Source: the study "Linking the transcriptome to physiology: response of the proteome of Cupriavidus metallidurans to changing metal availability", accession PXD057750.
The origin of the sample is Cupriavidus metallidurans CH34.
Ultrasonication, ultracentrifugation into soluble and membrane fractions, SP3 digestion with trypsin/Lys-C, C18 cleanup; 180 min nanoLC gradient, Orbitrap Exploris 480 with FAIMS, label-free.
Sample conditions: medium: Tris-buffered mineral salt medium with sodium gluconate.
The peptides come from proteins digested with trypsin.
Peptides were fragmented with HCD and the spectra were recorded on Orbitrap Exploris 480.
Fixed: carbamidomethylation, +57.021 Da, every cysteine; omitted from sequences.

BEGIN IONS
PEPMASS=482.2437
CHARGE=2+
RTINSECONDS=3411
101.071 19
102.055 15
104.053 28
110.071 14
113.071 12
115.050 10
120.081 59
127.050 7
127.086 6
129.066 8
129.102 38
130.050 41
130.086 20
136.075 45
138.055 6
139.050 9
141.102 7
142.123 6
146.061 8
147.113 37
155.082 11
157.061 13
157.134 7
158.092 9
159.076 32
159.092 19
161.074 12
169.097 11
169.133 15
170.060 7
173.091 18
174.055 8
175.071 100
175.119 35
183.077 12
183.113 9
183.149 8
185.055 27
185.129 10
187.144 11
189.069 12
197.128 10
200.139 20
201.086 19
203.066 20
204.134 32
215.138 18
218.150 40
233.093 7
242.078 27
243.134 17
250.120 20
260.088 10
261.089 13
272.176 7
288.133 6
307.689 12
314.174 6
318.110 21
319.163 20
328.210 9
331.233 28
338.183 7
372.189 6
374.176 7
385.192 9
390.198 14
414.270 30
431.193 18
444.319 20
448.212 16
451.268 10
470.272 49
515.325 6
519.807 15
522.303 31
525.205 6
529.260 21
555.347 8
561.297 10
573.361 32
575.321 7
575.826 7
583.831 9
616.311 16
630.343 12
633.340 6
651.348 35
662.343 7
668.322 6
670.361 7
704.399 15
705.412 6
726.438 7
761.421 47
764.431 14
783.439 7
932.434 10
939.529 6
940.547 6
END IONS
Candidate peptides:
* DSGMELLAK 99%
Modified residues: none | Chemical formula: C40H70N10O15S | Calculated mass: 962.4743 Da | Precursor error: -1.5 ppm | Share of listed intensity explained: 34% | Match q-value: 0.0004 | Protein: Phosphoenolpyruvate synthase (pps, Q1LNE0) | Residues: 718-726 | Precursor neutral mass: 962.473 Da | Residues the ladder does not order: D1-S2
Fragment annotation: {"imm(E)": 102.055, "imm(M)": 104.053, "y(1)-H2O": 129.102, "y(1)-NH3": 130.086, "y(1)": 147.113, "a(2)": 175.071, "b(2)-H2O": 185.055, "y(2)-H2O": 200.139, "b(2)": 203.066, "y(2)": 218.150, "b(3)-H2O": 242.078, "b(3)": 260.088, "internal-GME": 318.110, "y(3)": 331.233, "internal-MEL": 374.176, "internal-GMEL": 431.193, "y(4)": 444.319, "y(5)-H2O": 555.347, "y(5)": 573.361, "y(6)": 704.399, "y(7)": 761.421}
Further peaks fit a co-eluting peptide: EALEALYR (2+, m/z 482.76): y(1) 175.119, b(2) 201.086, b(3) 314.174, y(2) 338.183, y(3) 451.268, y(4) 522.303, y(5) 651.348, y(6) 764.431